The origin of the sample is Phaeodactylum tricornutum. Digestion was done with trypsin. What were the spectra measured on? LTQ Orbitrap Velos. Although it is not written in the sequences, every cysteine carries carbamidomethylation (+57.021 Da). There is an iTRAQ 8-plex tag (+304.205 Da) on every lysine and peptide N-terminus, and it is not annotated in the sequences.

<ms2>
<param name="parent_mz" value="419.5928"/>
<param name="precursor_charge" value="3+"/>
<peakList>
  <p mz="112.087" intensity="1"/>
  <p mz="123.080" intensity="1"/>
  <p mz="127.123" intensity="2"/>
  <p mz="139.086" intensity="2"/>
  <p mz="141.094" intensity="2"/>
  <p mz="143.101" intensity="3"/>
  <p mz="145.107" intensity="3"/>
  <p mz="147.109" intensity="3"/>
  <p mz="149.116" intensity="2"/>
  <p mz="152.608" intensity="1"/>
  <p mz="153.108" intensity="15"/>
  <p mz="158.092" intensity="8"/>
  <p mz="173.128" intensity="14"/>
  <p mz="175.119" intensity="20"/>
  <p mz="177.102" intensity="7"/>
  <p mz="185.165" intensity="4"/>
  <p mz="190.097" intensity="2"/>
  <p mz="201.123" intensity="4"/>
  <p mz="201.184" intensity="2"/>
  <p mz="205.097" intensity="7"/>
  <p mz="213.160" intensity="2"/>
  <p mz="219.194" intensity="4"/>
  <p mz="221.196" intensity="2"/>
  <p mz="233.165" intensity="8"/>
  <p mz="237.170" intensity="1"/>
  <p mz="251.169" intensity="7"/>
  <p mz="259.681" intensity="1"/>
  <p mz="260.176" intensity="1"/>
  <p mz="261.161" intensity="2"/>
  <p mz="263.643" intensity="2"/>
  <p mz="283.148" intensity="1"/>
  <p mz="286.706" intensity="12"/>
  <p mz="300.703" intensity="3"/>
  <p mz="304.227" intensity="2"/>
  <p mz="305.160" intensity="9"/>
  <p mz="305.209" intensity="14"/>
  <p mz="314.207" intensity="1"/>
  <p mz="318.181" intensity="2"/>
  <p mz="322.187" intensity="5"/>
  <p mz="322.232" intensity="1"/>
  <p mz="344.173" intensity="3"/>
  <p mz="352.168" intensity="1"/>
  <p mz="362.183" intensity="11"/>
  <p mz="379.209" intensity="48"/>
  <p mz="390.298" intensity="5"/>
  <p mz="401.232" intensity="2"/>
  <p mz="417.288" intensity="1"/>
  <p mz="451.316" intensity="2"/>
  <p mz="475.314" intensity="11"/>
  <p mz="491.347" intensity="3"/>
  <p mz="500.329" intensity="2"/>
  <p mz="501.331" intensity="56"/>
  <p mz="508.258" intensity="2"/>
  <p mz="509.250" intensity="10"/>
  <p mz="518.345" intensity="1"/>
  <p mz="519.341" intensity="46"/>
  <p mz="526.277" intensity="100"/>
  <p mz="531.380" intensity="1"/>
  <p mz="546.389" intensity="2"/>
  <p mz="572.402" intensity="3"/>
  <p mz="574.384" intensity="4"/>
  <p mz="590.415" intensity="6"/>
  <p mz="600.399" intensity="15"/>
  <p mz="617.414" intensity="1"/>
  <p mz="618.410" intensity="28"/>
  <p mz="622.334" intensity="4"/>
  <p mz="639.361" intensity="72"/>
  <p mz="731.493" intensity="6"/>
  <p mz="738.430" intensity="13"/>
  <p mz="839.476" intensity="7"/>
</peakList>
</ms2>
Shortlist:
1) LTVLFGFR (confidence 99%)
Modified residues: only the fixed ones | Chemical formula: C54[13C]7H97N14[15N]O13 | Theoretical neutral mass: 1255.7595 Da | Intensity explained: 81% | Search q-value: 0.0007 | Protein: 40S ribosomal protein S24 (PTTT1_LOCUS25068, A0A8J9X776) | Position in protein: 32-39 | Organism: Phaeodactylum tricornutum | Observed mass: 1255.757 Da
Annotation: 112.087 immonium R-17 | 158.092 y1-17 | 173.128 internal TV-28 | 175.119 y1 | 177.102 internal FG-28 | 185.165 internal VL-28 | 201.123 internal TV | 205.097 internal FG | 213.160 internal VL | 233.165 internal LF-28 | 261.161 internal LF | 263.643 y4(2+) | 305.160 y2-17 | 314.207 internal TVL | 318.181 internal LFG | 322.187 y2 | 352.168 internal FGF | 362.183 y3-17 | 379.209 y3 | 390.298 a1 | 491.347 a2 | 501.331 b2-18 | 509.250 y4-17 | 519.341 b2 | 526.277 y4 | 590.415 a3 | 600.399 b3-18 | 618.410 b3 | 622.334 y5-17 | 639.361 y5 | 731.493 b4 | 738.430 y6 | 839.476 y7